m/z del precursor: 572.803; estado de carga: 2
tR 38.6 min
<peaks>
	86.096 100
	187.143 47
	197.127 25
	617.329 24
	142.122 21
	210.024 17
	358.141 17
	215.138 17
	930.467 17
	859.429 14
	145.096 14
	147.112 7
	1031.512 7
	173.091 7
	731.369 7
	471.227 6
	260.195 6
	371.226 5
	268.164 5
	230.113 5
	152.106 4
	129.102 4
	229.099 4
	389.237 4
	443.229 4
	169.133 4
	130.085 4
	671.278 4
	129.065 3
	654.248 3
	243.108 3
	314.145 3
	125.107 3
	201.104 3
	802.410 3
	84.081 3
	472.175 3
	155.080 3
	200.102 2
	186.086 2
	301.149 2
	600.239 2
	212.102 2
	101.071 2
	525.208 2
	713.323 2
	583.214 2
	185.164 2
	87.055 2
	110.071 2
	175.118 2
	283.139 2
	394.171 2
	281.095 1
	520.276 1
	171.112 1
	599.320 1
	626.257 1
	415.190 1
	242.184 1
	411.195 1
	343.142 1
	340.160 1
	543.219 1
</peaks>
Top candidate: ITAGANPMEIK
Assignment confidence: 99%
PTMs: none; Monoisotopic mass: 1143.5958 Da; Bond coverage: 10 of 10; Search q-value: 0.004; Protein match: Chaperonin GroEL (groEL, A0A0K2G9S5); Taxon: Nitrospira moscoviensis; Neutral mass: 1143.591 Da
Marked peaks: y1 147.112, y2 260.195, y3 389.237, y4 520.276, y5 617.329, y6 731.369, y7 802.410, y8 859.429, y9 930.467, y10 1031.512, b2 215.138, y1-H2O 129.102, y1-NH3 130.085, y2-H2O 242.184, y3-H2O 371.226, y5-H2O 599.320, b2-H2O 197.127, b3-H2O 268.164, a2 187.143, internal AG-CO 101.071, internal AG 129.065, internal TA-CO 145.096, internal TA-H2O 155.080, internal TA 173.091, internal AN 186.086, internal AGA 200.102, internal PM-CO 201.104, internal NP 212.102, internal PM 229.099, internal TAG 230.113, internal GAN 243.108, internal ANP 283.139, internal TAGA 301.149, internal AGAN 314.145, internal GANP 340.160, internal NPM 343.142, internal PME 358.141, internal PMEI 471.227, immonium K-NH3 84.081, immonium L/I 86.096, immonium N 87.055

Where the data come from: The sample comes from Nitrospira moscoviensis. Sample details: run type: fraction series; strain: M-1; genome: NZ_CP011801.1; material: cells; medium: NOB mineral salts medium with nitrite; setting: membrane bioreactor, steady state; extract: soluble protein fraction, high pH reversed-phase fractionated; fraction: high pH fraction 4. Cleavage enzyme: trypsin. Data acquired on Q Exactive.